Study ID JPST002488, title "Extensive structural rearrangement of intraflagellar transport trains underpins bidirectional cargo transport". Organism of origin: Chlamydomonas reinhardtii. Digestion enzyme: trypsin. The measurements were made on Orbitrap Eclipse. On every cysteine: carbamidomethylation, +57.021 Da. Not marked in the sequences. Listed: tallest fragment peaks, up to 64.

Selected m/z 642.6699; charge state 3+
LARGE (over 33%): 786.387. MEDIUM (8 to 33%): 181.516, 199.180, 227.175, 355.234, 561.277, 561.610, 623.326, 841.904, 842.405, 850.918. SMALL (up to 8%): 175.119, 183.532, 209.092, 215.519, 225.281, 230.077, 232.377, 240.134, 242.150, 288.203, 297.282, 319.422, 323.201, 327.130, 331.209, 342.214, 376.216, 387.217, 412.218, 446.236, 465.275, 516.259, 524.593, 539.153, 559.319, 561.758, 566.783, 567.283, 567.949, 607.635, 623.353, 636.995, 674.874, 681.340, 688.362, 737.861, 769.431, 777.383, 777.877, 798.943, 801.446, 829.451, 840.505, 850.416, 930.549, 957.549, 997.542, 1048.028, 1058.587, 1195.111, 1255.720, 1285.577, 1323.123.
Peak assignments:
175.119,y(1)
288.203,y(2)
387.217,y(6)++
516.259,y(8)++
566.783,y(9)++
623.326,y(10)++
737.861,y(13)++
786.387,y(14)++
524.593,y(14)+++
850.416,y(15)++
567.283,y(15)+++
227.175,b(2)
355.234,b(3)
777.383,y(14)-H2O++
777.877,y(14)-NH3++
841.904,y(15)-NH3++
199.180,a(2)
636.995,prec-NH3+++
230.077,int(GGD)
242.150,int(LQ)
327.130,int(PGGD)
842.405,y(15)-NH3++ iso1
850.918,y(15)++ iso1
Candidate: LLQPGGDLTEEERAELR - very strong, 99%
Chemical formula: C81H136N24O30
Calculated mass: 1924.9854 Da
Mass error: +1.3 ppm
Share of listed intensity explained: 67%
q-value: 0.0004
Taxon: Chlamydomonas reinhardtii
Measured neutral mass: 1924.988 Da